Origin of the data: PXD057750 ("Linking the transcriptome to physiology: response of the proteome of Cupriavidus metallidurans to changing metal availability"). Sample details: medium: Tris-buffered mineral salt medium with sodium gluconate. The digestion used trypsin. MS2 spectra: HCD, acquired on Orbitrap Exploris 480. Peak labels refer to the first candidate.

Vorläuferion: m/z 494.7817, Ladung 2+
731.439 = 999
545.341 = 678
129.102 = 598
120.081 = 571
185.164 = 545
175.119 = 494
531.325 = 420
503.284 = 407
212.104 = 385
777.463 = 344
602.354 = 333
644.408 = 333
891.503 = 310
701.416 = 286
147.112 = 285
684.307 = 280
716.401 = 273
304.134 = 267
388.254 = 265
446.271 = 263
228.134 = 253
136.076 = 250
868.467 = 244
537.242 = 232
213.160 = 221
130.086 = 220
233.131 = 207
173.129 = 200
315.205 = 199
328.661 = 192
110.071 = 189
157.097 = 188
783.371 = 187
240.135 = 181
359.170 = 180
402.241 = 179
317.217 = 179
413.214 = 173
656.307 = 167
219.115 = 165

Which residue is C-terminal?
Arginine [R].

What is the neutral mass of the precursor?
987.549 Da; that is (m/z − 1.00728) times 2.

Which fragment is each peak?
175.119 [y1 +R], 531.325 [y5], 777.463 [y7 +FV], 891.503 [y8 +N], 212.104 [b2 +PN], 359.170 [b3 +F], 120.081 [imm(F)]

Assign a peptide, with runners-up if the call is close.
{"PNFVTALAR": "99%"}